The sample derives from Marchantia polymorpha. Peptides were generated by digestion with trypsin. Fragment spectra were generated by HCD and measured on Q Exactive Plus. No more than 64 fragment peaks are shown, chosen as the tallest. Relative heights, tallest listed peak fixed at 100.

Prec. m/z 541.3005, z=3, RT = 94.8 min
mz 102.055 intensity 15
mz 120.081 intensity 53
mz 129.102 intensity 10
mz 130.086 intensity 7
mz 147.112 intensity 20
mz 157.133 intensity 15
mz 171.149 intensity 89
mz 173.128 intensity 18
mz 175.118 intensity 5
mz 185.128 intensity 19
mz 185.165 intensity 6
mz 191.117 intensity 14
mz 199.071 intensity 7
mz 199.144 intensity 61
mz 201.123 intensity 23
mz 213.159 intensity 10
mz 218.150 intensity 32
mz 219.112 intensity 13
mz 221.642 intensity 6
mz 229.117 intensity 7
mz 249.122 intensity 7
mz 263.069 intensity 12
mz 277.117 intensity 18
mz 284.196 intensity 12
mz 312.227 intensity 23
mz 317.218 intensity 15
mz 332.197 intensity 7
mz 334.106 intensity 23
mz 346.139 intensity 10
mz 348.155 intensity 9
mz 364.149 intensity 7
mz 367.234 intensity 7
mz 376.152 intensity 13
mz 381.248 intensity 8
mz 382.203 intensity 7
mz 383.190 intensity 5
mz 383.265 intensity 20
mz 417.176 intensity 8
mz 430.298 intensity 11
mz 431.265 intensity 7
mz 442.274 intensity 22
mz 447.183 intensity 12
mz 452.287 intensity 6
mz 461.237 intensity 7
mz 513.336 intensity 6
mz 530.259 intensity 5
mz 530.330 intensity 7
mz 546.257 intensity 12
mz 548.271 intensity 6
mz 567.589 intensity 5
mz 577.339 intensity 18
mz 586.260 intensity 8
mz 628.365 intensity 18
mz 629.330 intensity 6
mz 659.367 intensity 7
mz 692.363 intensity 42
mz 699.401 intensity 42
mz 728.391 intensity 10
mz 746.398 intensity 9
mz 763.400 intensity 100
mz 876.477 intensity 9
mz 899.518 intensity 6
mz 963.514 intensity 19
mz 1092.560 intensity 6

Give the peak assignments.
E immonium (102.06) | F immonium (120.08) | y(1)-18 (129.10) | y(1)-17 (130.09) | y(1) (147.11) | int LA-28 (157.13) | a(2) (171.15) | int LA (185.13) | int VL-28 (185.17) | int AF-28 (191.12) | b(2) (199.14) | y(2)-17 (201.12) | int VL (213.16) | y(2) (218.15) | int AF (219.11) | int FE-28 (249.12) | int DM(+15.99) (263.07) | int FE (277.12) | int VLA (284.20) | b(3) (312.23) | y(3) (317.22) | int LAF (332.20) | int ADM(+15.99) (334.11) | int FES-18 (346.14) | int AFE (348.16) | int FES (364.15) | int DM(+15.99)L (376.15) | y(7)(2+) (382.20) | b(4) (383.27) | y(4) (430.30) | int VLAF (431.27) | int LAFE (461.24) | y(5)-64 (513.34) | b(5) (530.33) | y(5) (577.34) | y(6)-64 (628.37) | b(6) (659.37) | y(6) (692.36) | y(7)-64 (699.40) | b(7)-18 (728.39) | b(7) (746.40) | y(7) (763.40) | y(8) (876.48) | y(9)-64 (899.52) | y(9) (963.51) | y(10) (1092.56)

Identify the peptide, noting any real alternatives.
VVLAFESIADM(+15.99)LVAK
Estimated confidence: near certain

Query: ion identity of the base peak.
That's y(7) at m/z 763.400, in other words the last 7 residues (ADMLVAK), charge 1+.

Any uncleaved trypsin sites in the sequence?
Missed cleavages: none.

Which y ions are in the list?
y1, y2, y3, y4, y5, y6, y7, y8, y9 and y10.

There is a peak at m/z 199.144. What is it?
m/z 199.144 is labelled b(2), which refers to the first 2 residues (VV), charge 1+.